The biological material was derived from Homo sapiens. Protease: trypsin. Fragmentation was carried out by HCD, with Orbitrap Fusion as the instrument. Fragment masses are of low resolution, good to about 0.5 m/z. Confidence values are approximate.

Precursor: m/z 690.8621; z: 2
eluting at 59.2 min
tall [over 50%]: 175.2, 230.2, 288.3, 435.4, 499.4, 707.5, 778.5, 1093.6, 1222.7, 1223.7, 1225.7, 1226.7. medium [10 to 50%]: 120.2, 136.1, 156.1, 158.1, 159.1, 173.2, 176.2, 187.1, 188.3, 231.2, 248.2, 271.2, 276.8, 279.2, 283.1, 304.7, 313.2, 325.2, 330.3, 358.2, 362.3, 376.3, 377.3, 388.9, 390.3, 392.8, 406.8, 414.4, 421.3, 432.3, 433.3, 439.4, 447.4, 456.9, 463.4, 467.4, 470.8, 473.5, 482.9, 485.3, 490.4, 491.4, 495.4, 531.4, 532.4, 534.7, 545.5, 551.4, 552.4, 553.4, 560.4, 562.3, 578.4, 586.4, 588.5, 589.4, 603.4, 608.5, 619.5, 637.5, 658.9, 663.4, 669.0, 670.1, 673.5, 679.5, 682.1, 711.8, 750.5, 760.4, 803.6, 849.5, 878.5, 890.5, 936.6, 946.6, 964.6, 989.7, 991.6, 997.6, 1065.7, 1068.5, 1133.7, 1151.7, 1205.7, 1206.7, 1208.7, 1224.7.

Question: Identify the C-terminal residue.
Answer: The residue is arginine (R).

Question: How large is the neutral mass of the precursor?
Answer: 1379.710 Da, which is the difference m/z − 1.00728 multiplied by 2.

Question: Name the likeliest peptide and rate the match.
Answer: [+229.1629]-C[+57.0215]TSISWELR
Probability: 99%

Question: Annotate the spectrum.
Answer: 175.2 = y1, 288.3 = y2, 603.4 = y4, 803.6 = y6, 890.5 = y7, 991.6 = y8, 390.3 = b1, 491.4 = b2, 578.4 = b3, 778.5 = b5, 964.6 = b6, 1093.6 = b7, 1206.7 = b8, 586.4 = y4-NH3, 560.4 = b3-H2O, 760.4 = b5-H2O, 946.6 = b6-H2O, 362.3 = a1, 463.4 = a2, 936.6 = a6, 673.5 = b4-H2O or y5-NH3, 682.1 = p-H2O²⁺, 159.1 = W immonium